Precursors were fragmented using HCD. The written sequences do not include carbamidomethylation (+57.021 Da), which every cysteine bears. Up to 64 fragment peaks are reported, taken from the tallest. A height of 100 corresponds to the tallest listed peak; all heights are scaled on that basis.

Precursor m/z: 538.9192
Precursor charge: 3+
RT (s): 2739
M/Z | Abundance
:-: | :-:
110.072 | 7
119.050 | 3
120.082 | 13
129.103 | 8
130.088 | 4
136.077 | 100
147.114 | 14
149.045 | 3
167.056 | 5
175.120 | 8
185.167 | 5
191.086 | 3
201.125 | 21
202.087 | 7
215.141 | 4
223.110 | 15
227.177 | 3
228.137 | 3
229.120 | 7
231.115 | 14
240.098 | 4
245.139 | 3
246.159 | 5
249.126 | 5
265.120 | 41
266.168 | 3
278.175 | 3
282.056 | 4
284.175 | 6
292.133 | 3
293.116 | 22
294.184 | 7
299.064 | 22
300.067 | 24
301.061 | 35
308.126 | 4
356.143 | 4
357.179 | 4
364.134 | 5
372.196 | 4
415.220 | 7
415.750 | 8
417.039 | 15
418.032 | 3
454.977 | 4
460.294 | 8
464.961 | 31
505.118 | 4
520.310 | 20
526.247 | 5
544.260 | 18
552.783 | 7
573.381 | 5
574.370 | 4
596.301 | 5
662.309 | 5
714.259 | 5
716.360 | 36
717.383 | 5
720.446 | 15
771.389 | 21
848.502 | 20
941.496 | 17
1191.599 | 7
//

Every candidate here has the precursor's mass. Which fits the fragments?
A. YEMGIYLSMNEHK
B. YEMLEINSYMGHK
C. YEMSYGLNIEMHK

Which one? C, YEMSYGLNIEMHK. Number of matched b and y ions: 5 for A, 5 for B and 10 for C.

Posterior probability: 0.99
Fragment matches:
| m/z | ion |
|---|---|
| 136.077 | immonium Y |
| 265.120 | a2 |
| 293.116 | b2 |
| 771.389 | y6 |
| 544.260 | y4 |
| 941.496 | y8 |
| 147.114 | y1 |
| 129.103 | y1-H2O |
| 1191.599 | y10 |
| 552.783 | y9^2 |
| 415.220 | y3 |
| 110.072 | immonium H |
| 284.175 | y2 |
| 526.247 | y4-H2O |
| 596.301 | y10^2 |
| 130.088 | y1-NH3 |
| 357.179 | int NIE |
| 308.126 | int SYG |